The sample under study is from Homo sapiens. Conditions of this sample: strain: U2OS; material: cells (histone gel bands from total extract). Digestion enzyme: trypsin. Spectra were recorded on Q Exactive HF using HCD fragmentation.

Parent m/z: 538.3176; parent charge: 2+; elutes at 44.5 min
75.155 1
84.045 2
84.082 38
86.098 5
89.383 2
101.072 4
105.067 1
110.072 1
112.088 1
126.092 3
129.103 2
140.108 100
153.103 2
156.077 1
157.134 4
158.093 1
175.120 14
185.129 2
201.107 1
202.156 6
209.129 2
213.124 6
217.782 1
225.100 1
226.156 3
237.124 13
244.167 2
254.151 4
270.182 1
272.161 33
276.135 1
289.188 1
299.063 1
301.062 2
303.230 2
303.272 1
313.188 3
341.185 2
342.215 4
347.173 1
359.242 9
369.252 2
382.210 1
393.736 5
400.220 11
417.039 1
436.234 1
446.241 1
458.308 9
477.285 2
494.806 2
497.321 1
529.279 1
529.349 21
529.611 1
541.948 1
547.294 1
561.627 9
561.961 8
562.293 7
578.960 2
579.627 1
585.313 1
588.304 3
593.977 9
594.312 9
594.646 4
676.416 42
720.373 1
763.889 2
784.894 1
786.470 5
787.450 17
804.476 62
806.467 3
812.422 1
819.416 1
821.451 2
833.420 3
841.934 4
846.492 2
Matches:
- SK[+56.0262]QFAVK[+56.0262]R, 90%
Calculated mass: 1074.6186 Da | Share of listed intensity explained: 45% | Cleavages seen: 7 of 7 | From protein: Sorting nexin-1 (SNX1, Q13596) | Taxon: Homo sapiens | Precursor neutral mass: 1074.621 Da | Order not shown by the fragments: none
Peak annotations:
804.476 → y6
676.416 → y5
272.161 → b2
529.349 → y4
787.450 → y6-NH3
175.120 → y1
400.220 → b3
359.242 → y2
458.308 → y3
254.151 → b2-H2O
342.215 → y2-NH3
101.072 → immonium Q
313.188 → int(K[+56.0262]Q)
84.045 → immonium Q-NH3
244.167 → a2
494.806 → y7^2
382.210 → b3-H2O
158.093 → y1-NH3
276.135 → int(QF)
112.088 → immonium R-NH3
347.173 → int(QFA)
446.241 → int(QFAV)
529.279 → b4-H2O
547.294 → b4